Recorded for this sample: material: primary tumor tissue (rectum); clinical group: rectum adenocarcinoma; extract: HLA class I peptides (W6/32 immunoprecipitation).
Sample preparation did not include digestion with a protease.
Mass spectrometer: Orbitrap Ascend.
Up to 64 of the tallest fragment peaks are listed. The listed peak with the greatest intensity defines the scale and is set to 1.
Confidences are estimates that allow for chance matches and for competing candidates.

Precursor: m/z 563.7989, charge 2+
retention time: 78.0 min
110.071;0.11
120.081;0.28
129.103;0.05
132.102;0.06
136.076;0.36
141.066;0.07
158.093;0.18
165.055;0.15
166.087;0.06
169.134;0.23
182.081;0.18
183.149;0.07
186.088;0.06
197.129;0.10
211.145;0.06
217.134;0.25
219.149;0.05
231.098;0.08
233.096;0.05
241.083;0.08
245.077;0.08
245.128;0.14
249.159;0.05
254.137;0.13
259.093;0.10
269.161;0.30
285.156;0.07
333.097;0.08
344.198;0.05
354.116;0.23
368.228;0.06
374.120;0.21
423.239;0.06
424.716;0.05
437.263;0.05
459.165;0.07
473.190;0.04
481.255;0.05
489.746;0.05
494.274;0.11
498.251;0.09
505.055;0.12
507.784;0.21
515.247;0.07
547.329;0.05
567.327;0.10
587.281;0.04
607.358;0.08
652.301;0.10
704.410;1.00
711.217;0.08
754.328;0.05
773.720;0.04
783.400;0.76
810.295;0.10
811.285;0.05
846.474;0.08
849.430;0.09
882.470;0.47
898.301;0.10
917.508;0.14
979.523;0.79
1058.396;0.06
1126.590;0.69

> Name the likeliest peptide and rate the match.
FPVSEAQVHL
Assignment confidence: 99%

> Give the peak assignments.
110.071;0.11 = imm H
120.081;0.28 = imm F
129.103;0.05 = unassigned
132.102;0.06 = y1
136.076;0.36 = unassigned
141.066;0.07 = unassigned
158.093;0.18 = unassigned
165.055;0.15 = unassigned
166.087;0.06 = unassigned
169.134;0.23 = unassigned
182.081;0.18 = unassigned
183.149;0.07 = unassigned
186.088;0.06 = unassigned
197.129;0.10 = unassigned
211.145;0.06 = unassigned
217.134;0.25 = a2
219.149;0.05 = unassigned
231.098;0.08 = unassigned
233.096;0.05 = unassigned
241.083;0.08 = unassigned
245.077;0.08 = unassigned
245.128;0.14 = b2
249.159;0.05 = unassigned
254.137;0.13 = unassigned
259.093;0.10 = unassigned
269.161;0.30 = y2
285.156;0.07 = unassigned
333.097;0.08 = unassigned
344.198;0.05 = b3
354.116;0.23 = unassigned
368.228;0.06 = y3
374.120;0.21 = unassigned
423.239;0.06 = unassigned
424.716;0.05 = unassigned
437.263;0.05 = unassigned
459.165;0.07 = unassigned
473.190;0.04 = unassigned
481.255;0.05 = y9-H2O²⁺
489.746;0.05 = unassigned
494.274;0.11 = unassigned
498.251;0.09 = b9²⁺
505.055;0.12 = unassigned
507.784;0.21 = unassigned
515.247;0.07 = unassigned
547.329;0.05 = unassigned
567.327;0.10 = y5
587.281;0.04 = unassigned
607.358;0.08 = unassigned
652.301;0.10 = unassigned
704.410;1.00 = unassigned
711.217;0.08 = unassigned
754.328;0.05 = unassigned
773.720;0.04 = unassigned
783.400;0.76 = y7
810.295;0.10 = unassigned
811.285;0.05 = unassigned
846.474;0.08 = unassigned
849.430;0.09 = unassigned
882.470;0.47 = y8
898.301;0.10 = unassigned
917.508;0.14 = unassigned
979.523;0.79 = y9
1058.396;0.06 = unassigned
1126.590;0.69 = parent

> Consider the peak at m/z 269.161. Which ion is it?
What appears at m/z 269.161 is y2, namely the last 2 residues (HL), charge 1+.

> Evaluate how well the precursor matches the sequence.
The mass error is +1.2 ppm, as the calculated m/z is 563.7982.